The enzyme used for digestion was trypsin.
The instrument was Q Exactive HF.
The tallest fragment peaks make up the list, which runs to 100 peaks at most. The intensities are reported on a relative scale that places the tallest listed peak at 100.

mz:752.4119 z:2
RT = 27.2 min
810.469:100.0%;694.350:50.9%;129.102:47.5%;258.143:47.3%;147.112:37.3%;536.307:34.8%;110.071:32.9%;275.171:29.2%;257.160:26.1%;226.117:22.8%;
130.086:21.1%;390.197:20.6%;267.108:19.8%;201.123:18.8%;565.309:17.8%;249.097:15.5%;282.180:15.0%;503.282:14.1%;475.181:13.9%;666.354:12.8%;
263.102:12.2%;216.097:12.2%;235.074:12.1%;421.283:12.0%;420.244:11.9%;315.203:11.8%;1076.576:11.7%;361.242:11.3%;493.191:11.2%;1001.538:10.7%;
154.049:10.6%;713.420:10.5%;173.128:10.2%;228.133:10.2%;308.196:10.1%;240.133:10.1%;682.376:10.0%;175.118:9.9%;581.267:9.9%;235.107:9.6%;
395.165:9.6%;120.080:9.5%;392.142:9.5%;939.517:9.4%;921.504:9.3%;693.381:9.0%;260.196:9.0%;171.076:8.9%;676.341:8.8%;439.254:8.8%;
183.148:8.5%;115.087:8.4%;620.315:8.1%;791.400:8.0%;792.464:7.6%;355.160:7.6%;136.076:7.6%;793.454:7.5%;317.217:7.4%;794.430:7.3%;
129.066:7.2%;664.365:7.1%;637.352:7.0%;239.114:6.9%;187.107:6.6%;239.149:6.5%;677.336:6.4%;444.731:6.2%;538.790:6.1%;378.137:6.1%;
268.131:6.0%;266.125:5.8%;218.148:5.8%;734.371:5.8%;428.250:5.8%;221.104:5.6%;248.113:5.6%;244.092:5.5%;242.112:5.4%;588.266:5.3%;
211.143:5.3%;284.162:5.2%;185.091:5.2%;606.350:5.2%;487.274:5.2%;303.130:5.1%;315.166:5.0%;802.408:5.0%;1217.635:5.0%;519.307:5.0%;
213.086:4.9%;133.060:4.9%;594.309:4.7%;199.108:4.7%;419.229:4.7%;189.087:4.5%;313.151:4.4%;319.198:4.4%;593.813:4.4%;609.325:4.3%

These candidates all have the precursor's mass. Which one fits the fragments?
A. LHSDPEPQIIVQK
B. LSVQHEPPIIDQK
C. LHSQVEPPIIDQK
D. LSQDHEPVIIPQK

Answer: B
Looking at matched b and y ions, we get 2 for A, 16 for B, 12 for C and 4 for D.

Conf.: 99%
Fragment ions:
810.469,y7+
694.350,b6+
129.102,y1-H2O+
258.143,y2-NH3+
147.112,y1+
536.307,int PPIID
110.071,immonium H
275.171,y2+
257.160,y2-H2O+
130.086,y1-NH3+
390.197,y3+
267.108,int HE
201.123,b2+
565.309,b5+
249.097,int HE-H2O
282.180,b3-H2O+
503.282,y4+
666.354,a6+
421.283,int PPII
1076.576,y9+
1001.538,b9+
713.420,y6+
173.128,a2+
228.133,int VQ
308.196,int PPI
395.165,int QHE
939.517,y8+
921.504,y8-H2O+
676.341,b6-H2O+
439.254,int PIID
183.148,int PI-CO
791.400,b7+
792.464,y7-H2O+
664.365,int PPIIDQ
239.114,int HE-CO
187.107,int SV
444.731,b8++
538.790,y9++
266.125,int QH
428.250,b4+
244.092,int DQ
211.143,int PI
315.166,int SVQ
594.309,y10-NH3++
593.813,y10-H2O++
Probable second peptide in the scan: TNSPQPTSLTSDNDTSSVTTAK (3+, m/z 751.35): b2+ 216.097, y2+ 218.148, b3+ 303.130, y3+ 319.198, y4+ 420.244, y7+ 693.381